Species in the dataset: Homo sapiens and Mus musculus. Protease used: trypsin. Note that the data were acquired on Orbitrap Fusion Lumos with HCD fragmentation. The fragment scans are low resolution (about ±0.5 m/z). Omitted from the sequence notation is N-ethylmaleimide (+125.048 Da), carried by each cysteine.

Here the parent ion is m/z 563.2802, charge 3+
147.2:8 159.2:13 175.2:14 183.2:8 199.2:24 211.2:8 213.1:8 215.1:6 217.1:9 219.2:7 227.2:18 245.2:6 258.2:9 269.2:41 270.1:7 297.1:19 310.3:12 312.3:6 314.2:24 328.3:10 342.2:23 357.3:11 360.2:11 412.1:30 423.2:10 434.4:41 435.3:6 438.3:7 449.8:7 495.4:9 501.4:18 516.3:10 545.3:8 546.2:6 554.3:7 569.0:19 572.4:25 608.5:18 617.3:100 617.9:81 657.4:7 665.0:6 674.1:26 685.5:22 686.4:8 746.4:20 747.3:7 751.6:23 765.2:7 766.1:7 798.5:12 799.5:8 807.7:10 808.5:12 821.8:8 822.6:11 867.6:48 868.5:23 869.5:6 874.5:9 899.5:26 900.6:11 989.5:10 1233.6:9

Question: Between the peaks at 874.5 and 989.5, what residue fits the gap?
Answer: The peaks are 115.0 apart, matching aspartate (D) with residue mass 115.0.

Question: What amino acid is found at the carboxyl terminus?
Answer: R, that is, arginine.

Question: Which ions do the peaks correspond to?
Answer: 175.2 is y1, 312.3 is y2, 314.2 is a2, 342.2 is b2, 412.1 is y10³⁺, 449.8 is y11³⁺, 495.4 is y8²⁺, 516.3 is y4, 569.0 is y9²⁺, 608.5 is y10-H2O²⁺, 617.3 is y5 or y10²⁺, 665.0 is y11-H2O²⁺, 674.1 is y11²⁺, 746.4 is y6, 747.3 is y6 isotope, 874.5 is y7, 989.5 is y8, 1233.6 is y10

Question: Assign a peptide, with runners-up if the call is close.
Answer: CILPFDKETGFHR
Estimated probability: 0.99
Alternatives: n/a

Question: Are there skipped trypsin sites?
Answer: Missed sites: 1, after K7.

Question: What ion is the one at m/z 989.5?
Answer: Ion: y8. m/z: 989.5. Corresponds to the last 8 residues (DKETGFHR), charge 1+.

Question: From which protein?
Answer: SRA stem-loop-interacting RNA-binding protein, mitochondrial (SLIRP, Q9GZT3, Homo sapiens), residues 48 to 60.

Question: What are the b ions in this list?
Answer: b2.